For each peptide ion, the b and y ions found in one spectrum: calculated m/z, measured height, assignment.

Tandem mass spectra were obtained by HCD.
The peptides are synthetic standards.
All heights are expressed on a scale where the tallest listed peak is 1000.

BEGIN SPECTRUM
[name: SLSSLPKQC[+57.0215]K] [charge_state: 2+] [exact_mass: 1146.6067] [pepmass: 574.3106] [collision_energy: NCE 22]
147.1128 : 60 "y1", 201.1234 : 280 "b2", 288.1554 : 90 "b3", 307.1435 : 80 "y2", 330.6785 : 20 "y5^2", 375.1874 : 80 "b4", 387.2206 : 20 "y6^2", 430.7366 : 100 "y7^2"
435.2020 : 40 "y3", 474.2526 : 820 "y8^2", 488.2715 : 110 "b5", 530.7946 : 80 "y9^2", 563.2970 : 30 "y4", 660.3497 : 1000 "y5", 773.4338 : 90 "y6", 841.4778 : 40 "b8"
860.4658 : 120 "y7", 947.4979 : 350 "y8", 1001.5084 : 40 "b9"
END SPECTRUM

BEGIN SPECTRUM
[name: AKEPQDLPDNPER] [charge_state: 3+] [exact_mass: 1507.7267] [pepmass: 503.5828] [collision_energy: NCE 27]
175.1190 : 30 "y1", 200.1394 : 60 "b2", 201.1108 : 30 "y3^2", 277.6503 : 20 "b5^2", 329.1819 : 50 "b3", 335.1638 : 150 "b6^2", 364.1721 : 810 "y6^2", 391.7058 : 90 "b7^2"
401.2143 : 150 "y3", 420.7141 : 40 "y7^2", 426.2347 : 20 "b4", 440.2322 : 10 "b8^2", 478.2276 : 20 "y8^2", 515.2573 : 240 "y4", 554.2933 : 40 "b5", 590.7833 : 40 "y10^2"
630.2842 : 180 "y5", 669.3203 : 450 "b6", 719.3521 : 10 "y12^2", 727.3369 : 1000 "y6", 782.4043 : 200 "b7", 840.4210 : 20 "y7", 955.4479 : 20 "y8", 994.4840 : 10 "b9"
END SPECTRUM

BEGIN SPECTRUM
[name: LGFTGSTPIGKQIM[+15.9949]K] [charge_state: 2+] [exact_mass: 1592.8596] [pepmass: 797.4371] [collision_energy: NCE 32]
147.1128 : 80 "y1", 171.1128 : 60 "b2", 294.1482 : 280 "y2", 318.1812 : 150 "b3", 407.2323 : 120 "y3", 419.2289 : 130 "b4", 465.7757 : 100 "y8^2", 476.2504 : 60 "b5"
516.2995 : 40 "y9^2", 535.2908 : 130 "y4", 563.2824 : 40 "b6", 588.3263 : 80 "y11^2", 638.8501 : 270 "y12^2", 663.3858 : 60 "y5", 664.3301 : 60 "b7", 712.3843 : 160 "y13^2"
720.4073 : 290 "y6", 740.8951 : 120 "y14^2", 833.4913 : 50 "y7", 874.4669 : 40 "b9", 930.5441 : 1000 "y8", 1031.5918 : 200 "y9", 1059.5834 : 20 "b11", 1118.6238 : 120 "y10"
1175.6453 : 290 "y11", 1187.6418 : 80 "b12", 1276.6930 : 110 "y12", 1300.7260 : 90 "b13"
END SPECTRUM